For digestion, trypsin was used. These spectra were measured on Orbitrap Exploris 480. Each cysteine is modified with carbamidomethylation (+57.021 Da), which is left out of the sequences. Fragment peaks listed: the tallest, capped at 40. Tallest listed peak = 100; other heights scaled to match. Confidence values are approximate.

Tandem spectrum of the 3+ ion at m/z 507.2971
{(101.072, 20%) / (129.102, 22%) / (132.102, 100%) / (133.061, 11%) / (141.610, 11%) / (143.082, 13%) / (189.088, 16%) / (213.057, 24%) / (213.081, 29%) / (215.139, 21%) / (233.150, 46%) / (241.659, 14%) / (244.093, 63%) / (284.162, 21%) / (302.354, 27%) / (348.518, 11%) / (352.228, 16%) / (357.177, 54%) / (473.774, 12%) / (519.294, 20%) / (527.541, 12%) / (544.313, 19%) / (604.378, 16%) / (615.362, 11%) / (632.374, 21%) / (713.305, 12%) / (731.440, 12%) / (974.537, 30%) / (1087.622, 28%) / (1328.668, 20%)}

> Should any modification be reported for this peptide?
No modifications to list.

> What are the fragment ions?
{"132.10": "y1", "233.15": "y2", "129.10": "b2^2", "519.29": "b4", "632.37": "b5", "731.44": "b6", "974.54": "b8", "1087.62": "b9", "544.31": "b9^2", "215.14": "y2-H2O", "615.36": "b5-NH3", "189.09": "ST internal", "244.09": "DQ internal", "357.18": "DQL internal", "101.07": "immonium Q"}

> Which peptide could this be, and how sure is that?
KKFDIVDQLLSTL
Chance of being right: 99%
Close rivals: none

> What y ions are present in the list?
y1 and y2.

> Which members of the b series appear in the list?
b2, b4, b5, b6, b8 and b9.

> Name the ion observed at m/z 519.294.
The ion at m/z 519.294 is b4, corresponding to the first 4 residues (KKFD), charge 1+.